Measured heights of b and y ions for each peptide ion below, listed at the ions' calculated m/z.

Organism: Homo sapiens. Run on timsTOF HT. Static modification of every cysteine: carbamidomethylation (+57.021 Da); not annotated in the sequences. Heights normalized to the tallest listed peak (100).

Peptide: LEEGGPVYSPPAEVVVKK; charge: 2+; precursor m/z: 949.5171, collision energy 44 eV
372.177 : 54 b3
374.276 : 100 y3
473.345 : 93 y4
486.219 : 82 b5
682.341 : 37 b7
772.493 : 50 y7
845.404 : 67 b8
966.598 : 31 y9
1053.630 : 18 y10
1216.694 : 37 y11
1412.815 : 67 y13

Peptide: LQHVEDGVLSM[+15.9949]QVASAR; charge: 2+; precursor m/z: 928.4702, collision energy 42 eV
246.156 : 34 y2
379.209 : 27 b3
478.277 : 100 b4
503.294 : 36 y5
607.320 : 56 b5
722.347 : 56 b6
779.368 : 41 b7
865.420 : 23 y8
1249.620 : 33 y12

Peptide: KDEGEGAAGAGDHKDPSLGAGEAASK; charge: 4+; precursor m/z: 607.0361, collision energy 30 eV
305.182 : 50 y3
376.219 : 93 y4
494.259 : 41 y11(2+)
505.262 : 34 y5
562.283 : 74 y6
598.252 : 37 b13(2+)
616.257 : 42 b6
662.300 : 34 b14(2+)
687.294 : 30 b7
690.342 : 47 y8
719.813 : 44 b15(2+)
805.892 : 34 y17(2+)
811.856 : 31 b17(2+)
815.353 : 43 b9
834.403 : 55 y18(2+)
869.921 : 78 y19(2+)
987.511 : 18 y11
1195.497 : 100 b13

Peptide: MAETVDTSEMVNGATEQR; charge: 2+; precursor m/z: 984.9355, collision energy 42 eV
303.178 : 63 y2
532.244 : 45 b5
604.305 : 90 y5
647.271 : 100 b6
835.350 : 52 b8
964.393 : 84 b9
1005.478 : 66 y9
1095.433 : 60 b10